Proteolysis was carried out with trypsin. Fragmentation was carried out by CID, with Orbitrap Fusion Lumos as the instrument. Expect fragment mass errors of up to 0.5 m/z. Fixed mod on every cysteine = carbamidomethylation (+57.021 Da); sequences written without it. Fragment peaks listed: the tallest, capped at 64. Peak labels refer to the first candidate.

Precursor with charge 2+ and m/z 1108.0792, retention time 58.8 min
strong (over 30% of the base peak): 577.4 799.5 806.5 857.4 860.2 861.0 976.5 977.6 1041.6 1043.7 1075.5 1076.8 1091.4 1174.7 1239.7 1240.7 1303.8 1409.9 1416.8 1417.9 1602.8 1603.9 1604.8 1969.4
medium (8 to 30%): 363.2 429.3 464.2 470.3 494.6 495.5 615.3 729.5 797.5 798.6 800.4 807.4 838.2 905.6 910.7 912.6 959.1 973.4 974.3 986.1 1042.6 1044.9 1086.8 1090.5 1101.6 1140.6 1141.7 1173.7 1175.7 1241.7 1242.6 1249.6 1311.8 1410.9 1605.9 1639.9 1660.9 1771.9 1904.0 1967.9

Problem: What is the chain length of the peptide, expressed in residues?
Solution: Peptide length = 21 residues.

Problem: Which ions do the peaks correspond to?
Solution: 363.2: y3, 464.2: y4, 577.4: y5, 806.5: y7, 905.6: y8, 976.5: y9, 1075.5: y10, 1174.7: y11, 1303.8: y12, 1416.8: y13, 1602.8: y15, 799.5: b8, 912.6: b9, 1041.6: b10, 1140.6: b11, 1239.7: b12, 1409.9: b14, 1967.9: b19, 800.4: b8 13C, 977.6: y9 13C, 1042.6: b10 13C, 1141.7: b11 13C, 1175.7: y11 13C, 1240.7: b12 13C, 1410.9: b14 13C

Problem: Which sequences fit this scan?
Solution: {"ALKDQGADLEVVAVNDLTDTK": "99%"}

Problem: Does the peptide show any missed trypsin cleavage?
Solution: The enzyme failed to cut after K3, giving a count of 1.

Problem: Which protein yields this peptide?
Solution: Glyceraldehyde-3-phosphate dehydrogenase (H641_06730, U1EWK7), residues 20 to 40.

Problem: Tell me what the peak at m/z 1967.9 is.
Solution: m/z 1967.9: b19, the first 19 residues (ALKDQGADLEVVAVNDLTD), charge 1+.

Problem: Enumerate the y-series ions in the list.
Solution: y3, y4, y5, y7, y8, y9, y10, y11, y12, y13 and y15.